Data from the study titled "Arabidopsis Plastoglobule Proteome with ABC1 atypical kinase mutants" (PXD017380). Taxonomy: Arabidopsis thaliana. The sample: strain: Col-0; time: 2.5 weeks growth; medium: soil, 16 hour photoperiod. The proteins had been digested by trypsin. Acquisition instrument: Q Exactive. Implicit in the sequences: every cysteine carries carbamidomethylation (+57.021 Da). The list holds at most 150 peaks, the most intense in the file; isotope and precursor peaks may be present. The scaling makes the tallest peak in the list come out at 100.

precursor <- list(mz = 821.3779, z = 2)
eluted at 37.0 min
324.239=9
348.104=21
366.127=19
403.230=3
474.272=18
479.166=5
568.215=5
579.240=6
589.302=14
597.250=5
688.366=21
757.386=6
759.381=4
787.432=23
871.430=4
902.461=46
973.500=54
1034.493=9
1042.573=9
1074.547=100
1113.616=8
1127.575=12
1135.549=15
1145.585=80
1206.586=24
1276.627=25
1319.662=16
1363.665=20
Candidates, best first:
1. DYSMATADVVDAEVR: almost certain
Molecular formula: C68H108N18O27S | Calculated mass: 1640.7352 Da | Intensity explained: 77%
What each peak is: 403.230 [y3] | 474.272 [y4] | 589.302 [y5] | 688.366 [y6] | 787.432 [y7] | 902.461 [y8] | 973.500 [y9] | 1074.547 [y10] | 1145.585 [y11] | 1276.627 [y12] | 1363.665 [y13] | 366.127 [b3] | 568.215 [b5] | 1127.575 [y11-H2O] | 479.166 [b4-H2O]